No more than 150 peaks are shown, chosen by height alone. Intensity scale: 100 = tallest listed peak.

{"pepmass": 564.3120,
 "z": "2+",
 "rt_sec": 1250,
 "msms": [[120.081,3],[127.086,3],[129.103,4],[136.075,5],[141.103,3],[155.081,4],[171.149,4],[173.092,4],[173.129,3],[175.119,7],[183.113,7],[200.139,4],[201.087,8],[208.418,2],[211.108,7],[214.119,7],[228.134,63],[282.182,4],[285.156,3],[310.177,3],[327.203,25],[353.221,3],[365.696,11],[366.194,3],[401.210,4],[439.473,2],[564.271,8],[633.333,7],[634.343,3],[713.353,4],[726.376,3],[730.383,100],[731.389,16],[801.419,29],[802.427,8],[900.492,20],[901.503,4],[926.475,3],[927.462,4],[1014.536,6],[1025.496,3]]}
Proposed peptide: INVAPGTTQAR (99%)
Modified residues: none
Molecular formula: C47H82N16O16
Source protein: Thaumatin-like protein (E3SU11)
Specificity: one end was not made by the enzyme
Order not fixed by the main ion series: G6-A10
Peak annotations: 730.38 (y7+), 228.13 (b2+), 801.42 (y8+), 327.20 (b3+), 900.49 (y9+), 731.39 (y7+ isotope), 365.70 (y7++), 802.43 (y8+ isotope), 175.12 (y1+), 214.12 (int(NV)), 633.33 (y6+), 211.11 (b2-NH3+), 1014.54 (y10+), 200.14 (a2+), 155.08 (int(PG)), 713.35 (y7-NH3+), 401.21 (y8++), 901.50 (y9+ isotope), 127.09 (int(PG-CO)), 310.18 (b3-NH3+), 285.16 (int(NVA))

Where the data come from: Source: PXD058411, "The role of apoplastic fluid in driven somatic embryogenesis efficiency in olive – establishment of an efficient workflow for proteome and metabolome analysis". Taxonomy: Olea europaea subsp. europaea. Sample conditions: strain: cultivar Galega vulgar, embryogenic line; material: conditioned culture medium (secretome). For digestion, trypsin was used. Instrument = Orbitrap Exploris 240.